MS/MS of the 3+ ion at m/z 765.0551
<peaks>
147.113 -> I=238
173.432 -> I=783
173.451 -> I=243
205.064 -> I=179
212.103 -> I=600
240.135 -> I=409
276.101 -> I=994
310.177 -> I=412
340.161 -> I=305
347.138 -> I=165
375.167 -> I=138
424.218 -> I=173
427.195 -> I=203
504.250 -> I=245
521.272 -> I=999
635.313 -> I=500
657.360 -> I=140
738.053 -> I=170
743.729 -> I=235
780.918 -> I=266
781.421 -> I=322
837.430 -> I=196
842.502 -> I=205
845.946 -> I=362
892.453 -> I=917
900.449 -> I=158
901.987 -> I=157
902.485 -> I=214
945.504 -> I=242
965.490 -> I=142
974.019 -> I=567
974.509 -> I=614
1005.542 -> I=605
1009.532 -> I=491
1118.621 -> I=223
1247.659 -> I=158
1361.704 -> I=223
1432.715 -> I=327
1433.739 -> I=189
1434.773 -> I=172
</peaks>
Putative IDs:
1. AGM(ox)AGSIEKANELLKENPNYK, probability 0.99
Mods: oxidation on M3; Elemental formula: C98H161N27O34S; Precursor mass error: +0.6 ppm; Share of listed intensity explained: 70%; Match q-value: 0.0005; Protein's organism: Clostridioides difficile; Observed mass: 2292.143 Da; Residues the ladder does not order: A1-M3, I7-E8, K9-A10, K15-E16
Identified fragments:
<peaks>
147.113 -> I=238 [y1]
173.432 -> I=783 [n/a]
173.451 -> I=243 [n/a]
205.064 -> I=179 [internal-GM(ox)]
212.103 -> I=600 [b3-CH4SO]
240.135 -> I=409 [n/a]
276.101 -> I=994 [b3]
310.177 -> I=412 [y2]
340.161 -> I=305 [b5-CH4SO]
347.138 -> I=165 [b4]
375.167 -> I=138 [internal-PNY]
424.218 -> I=173 [y3]
427.195 -> I=203 [b6-CH4SO]
504.250 -> I=245 [y4-NH3]
521.272 -> I=999 [y4]
635.313 -> I=500 [y5]
657.360 -> I=140 [n/a]
738.053 -> I=170 [n/a]
743.729 -> I=235 [n/a]
780.918 -> I=266 [y13++]
781.421 -> I=322 [y13++ 13C]
837.430 -> I=196 [n/a]
842.502 -> I=205 [n/a]
845.946 -> I=362 [n/a]
892.453 -> I=917 [y7]
900.449 -> I=158 [n/a]
901.987 -> I=157 [y15++]
902.485 -> I=214 [y15++ 13C]
945.504 -> I=242 [y16++]
965.490 -> I=142 [y17-NH3++]
974.019 -> I=567 [y17++]
974.509 -> I=614 [n/a]
1005.542 -> I=605 [y8]
1009.532 -> I=491 [y18++]
1118.621 -> I=223 [y9]
1247.659 -> I=158 [y10]
1361.704 -> I=223 [y11]
1432.715 -> I=327 [n/a]
1433.739 -> I=189 [n/a]
1434.773 -> I=172 [n/a]
</peaks>

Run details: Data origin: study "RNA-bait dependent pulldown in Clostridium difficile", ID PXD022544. The sample derives from Clostridioides difficile 630. Conditions of this sample: strain: 630; material: cell lysate; extract: RNA-bait pull-down eluate (streptavidin beads). Proteolytic enzyme: trypsin. The mass spectrometer used was Orbitrap Fusion, with HCD as the fragmentation method.